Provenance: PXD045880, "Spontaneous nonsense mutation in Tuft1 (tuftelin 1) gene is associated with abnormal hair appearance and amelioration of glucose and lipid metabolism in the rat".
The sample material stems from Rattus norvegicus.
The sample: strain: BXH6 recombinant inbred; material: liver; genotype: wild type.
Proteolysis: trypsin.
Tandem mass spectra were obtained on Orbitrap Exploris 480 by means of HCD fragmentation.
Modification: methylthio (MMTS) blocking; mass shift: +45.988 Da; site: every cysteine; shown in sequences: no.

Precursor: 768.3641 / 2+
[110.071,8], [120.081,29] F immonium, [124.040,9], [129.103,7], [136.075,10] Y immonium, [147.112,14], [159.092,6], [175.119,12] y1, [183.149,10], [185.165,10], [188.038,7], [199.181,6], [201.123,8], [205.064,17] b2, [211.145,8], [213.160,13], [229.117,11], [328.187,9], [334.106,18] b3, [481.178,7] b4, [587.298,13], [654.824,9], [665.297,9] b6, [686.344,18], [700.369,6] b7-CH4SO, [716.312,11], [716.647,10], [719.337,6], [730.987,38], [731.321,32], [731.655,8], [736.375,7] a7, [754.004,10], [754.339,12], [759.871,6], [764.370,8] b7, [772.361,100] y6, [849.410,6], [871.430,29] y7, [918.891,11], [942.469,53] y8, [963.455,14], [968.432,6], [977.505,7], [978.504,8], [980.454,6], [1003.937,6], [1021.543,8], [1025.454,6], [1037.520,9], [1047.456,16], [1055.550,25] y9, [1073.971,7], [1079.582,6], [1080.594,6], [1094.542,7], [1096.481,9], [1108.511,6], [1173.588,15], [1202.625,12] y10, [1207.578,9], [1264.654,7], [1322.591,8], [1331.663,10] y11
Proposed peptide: GM(ox)EFLAVPSSYYR (confident)
Molecular formula: C70H102N16O21S
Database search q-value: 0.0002
Source protein: 4-hydroxyphenylpyruvate dioxygenase (Hpd, P32755)
Species: Rattus norvegicus
Stretches of unproven order: G1-M2, P8-Y12